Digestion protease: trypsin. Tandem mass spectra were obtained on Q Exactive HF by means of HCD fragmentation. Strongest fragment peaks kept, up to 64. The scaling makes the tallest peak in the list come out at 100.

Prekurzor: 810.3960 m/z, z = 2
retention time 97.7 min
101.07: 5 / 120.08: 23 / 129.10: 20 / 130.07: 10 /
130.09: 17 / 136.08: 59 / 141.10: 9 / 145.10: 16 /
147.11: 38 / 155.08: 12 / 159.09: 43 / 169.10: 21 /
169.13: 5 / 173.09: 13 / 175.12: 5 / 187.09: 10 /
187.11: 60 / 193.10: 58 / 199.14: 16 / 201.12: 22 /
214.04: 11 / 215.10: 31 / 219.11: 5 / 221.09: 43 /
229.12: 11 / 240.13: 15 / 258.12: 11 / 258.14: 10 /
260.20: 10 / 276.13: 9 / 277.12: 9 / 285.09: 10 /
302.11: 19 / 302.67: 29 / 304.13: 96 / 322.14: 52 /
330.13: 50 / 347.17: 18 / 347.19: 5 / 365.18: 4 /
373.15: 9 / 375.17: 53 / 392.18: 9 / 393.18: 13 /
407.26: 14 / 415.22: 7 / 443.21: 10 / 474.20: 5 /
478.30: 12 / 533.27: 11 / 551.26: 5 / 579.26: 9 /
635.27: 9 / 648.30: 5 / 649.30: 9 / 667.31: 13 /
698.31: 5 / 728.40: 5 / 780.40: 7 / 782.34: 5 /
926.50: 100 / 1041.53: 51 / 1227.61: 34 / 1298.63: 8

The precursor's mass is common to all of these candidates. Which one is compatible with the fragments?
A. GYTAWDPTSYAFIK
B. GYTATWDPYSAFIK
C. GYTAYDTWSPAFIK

Result: A, GYTAWDPTSYAFIK. Matched fragment ions of the b and y series: 13 for A, 10 for B and 9 for C.

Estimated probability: 99%
Ions assigned: y1 +K 147.11; y2 +I 260.20; y3 +F 407.26; y4 +A 478.30; y6 +SY 728.40; y8 +PT 926.50; y9 +D 1041.53; y10 +W 1227.61; y11 +A 1298.63; b2 +GY 221.09; b3 +T 322.14; b4 +A 393.18; b5 +W 579.26; y1-H2O 129.10; y1-NH3 130.09; b3-H2O 304.13; b4-H2O 375.17; a2 193.10; a4 365.18; a5 551.26; TA-CO internal 145.10; TA-H2O internal 155.08; TA internal 173.09; AF internal 219.11; AW internal 258.12; WD internal 302.11; AWD internal 373.15; TAWD internal 474.20; PTSYAF internal 667.31; imm. F 120.08; imm. Y 136.08; imm. W 159.09